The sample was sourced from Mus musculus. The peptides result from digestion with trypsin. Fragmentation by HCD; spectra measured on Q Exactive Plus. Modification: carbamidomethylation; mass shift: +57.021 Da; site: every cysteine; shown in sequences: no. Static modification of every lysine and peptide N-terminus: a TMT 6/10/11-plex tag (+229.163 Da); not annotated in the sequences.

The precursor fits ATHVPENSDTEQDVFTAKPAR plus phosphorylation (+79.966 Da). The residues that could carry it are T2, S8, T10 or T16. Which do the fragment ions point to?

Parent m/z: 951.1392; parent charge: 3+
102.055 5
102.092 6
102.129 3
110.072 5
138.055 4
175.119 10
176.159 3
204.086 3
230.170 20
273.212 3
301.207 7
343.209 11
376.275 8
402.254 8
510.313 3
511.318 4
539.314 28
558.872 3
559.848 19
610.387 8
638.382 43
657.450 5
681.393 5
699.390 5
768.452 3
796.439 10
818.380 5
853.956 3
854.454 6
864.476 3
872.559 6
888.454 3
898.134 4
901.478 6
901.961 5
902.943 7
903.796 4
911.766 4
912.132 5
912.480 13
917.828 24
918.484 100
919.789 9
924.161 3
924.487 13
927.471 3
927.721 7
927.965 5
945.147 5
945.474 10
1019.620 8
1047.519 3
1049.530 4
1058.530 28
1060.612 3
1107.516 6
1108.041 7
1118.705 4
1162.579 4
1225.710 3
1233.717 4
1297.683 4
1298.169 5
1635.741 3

The modification must be on S8, not on T10, to fit y12++ at 796.439 and y13++ at 853.956. The modification must be on S8, not on T2, to fit b2 at 402.254, b3 at 539.314 and b4 at 638.382. The fragment evidence, y8++ at 559.848, y12++ at 796.439 and y7 at 1019.620, agrees with S8 but not with T16. The modification is assigned to S8: ATHVPENS(+79.97)DTEQDVFTAKPAR.

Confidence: 0.98
Peaks accounted for: 102.055 is imm E, 110.072 is imm H, 175.119 is y1, 230.170 is cleaved tag, 273.212 is a1, 301.207 is b1, 343.209 is y3, 402.254 is b2, 510.313 is y7++, 511.318 is a3, 539.314 is b3, 559.848 is y8++, 610.387 is a4, 638.382 is b4, 681.393 is y10++, 796.439 is y12++, 818.380 is b13-H3PO4++, 853.956 is y13++, 864.476 is b6, 872.559 is y6, 888.454 is y14-H3PO4++, 918.484 is precursor-H3PO4+++, 1019.620 is y7, 1058.530 is y17-H3PO4++, 1107.516 is y17++, 1162.579 is b9-H3PO4, 1233.717 is y9, 1635.741 is b13-H3PO4